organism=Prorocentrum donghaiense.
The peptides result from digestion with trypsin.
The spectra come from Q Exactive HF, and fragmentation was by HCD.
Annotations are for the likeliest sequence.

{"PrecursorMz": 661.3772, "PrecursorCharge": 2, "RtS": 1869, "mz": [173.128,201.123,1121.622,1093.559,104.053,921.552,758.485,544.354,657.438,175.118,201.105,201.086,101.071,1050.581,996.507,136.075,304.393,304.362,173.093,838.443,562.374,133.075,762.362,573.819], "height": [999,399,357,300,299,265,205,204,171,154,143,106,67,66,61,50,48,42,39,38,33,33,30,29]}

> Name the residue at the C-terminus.
Arginine [R].

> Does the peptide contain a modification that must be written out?
No modifications to list.

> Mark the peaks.
175.118: y1, 544.354: y5, 657.438: y6, 758.485: y7, 921.552: y8, 1050.581: y9, 1121.622: y10, 201.123: b2, 173.128: a2, 173.093: int AE-CO, 201.086: int AE, 136.075: imm. Y

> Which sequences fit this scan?
TVAEYTLGALKR
Confidence: high
Alternatives: nothing close

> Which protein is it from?
fructose-bisphosphate aldolase (PCOR1329_LOCUS46059, A0ABN9U939, Prorocentrum cordatum), residues 329 to 340; number of other genes with the same peptide: 3.

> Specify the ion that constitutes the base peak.
m/z 173.128: a2, the first 2 residues (TV), charge 1+, minus CO.

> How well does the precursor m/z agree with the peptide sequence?
Against the calculated m/z of 661.3774, the error is -0.2 ppm.

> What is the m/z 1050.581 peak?
Peak at m/z 1050.581, assigned y9: the last 9 residues (EYTLGALKR), charge 1+.